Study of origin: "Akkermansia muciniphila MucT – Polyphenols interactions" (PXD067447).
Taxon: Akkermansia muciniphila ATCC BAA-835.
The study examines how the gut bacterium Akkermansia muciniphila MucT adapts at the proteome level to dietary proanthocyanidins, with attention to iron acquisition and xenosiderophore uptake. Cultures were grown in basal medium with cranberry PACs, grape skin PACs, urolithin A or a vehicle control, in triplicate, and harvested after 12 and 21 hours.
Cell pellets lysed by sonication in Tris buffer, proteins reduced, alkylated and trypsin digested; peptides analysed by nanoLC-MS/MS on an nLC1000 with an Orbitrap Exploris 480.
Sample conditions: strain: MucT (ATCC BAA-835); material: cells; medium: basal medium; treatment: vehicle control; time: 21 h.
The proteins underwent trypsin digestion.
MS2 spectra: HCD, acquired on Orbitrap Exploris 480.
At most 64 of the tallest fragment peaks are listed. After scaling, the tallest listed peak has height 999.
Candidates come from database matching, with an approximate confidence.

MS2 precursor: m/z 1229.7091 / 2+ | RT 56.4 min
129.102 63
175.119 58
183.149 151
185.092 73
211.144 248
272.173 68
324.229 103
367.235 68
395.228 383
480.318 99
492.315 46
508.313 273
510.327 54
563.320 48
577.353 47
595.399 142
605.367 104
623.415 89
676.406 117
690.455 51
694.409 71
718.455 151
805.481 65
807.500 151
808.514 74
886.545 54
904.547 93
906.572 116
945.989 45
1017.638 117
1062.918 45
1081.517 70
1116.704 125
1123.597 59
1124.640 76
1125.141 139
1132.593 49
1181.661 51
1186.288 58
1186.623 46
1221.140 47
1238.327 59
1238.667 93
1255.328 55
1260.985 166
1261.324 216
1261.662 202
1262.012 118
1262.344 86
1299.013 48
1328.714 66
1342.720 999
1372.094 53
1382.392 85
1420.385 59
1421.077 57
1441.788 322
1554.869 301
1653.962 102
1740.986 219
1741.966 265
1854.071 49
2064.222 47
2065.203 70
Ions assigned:
175.119 → y1
272.173 → y2
595.399 → y5
1132.593 → y9
1342.720 → y11
1441.788 → y12
1554.869 → y13
1653.962 → y14
1740.986 → y15
1854.071 → y16
2064.222 → y18
1124.640 → y20 2+
211.144 → b2
395.228 → b4
605.367 → b6
718.455 → b7
805.481 → b8
904.547 → b9
1017.638 → b10
1116.704 → b11
886.545 → b9-H2O
183.149 → a2
367.235 → a4
690.455 → a7
185.092 → internal PS
324.229 → internal PLI
508.313 → internal PSPLI
510.327 → internal PLISV
623.415 → internal PLISVI
1125.141 → y20 2+ M+1
Candidate peptides: {"PLPSPLISVIVPIYNMEPLLPR": "secure, 99%"}
PTMs: none | Monoisotopic mass: 2457.4069 Da | Precursor error: -1.3 ppm | Share of listed intensity explained: 62% | Protein: Glycosyl transferase family 2 (Amuc_0941, B2UQN8) | Taxon: Akkermansia muciniphila | Measured neutral mass: 2457.404 Da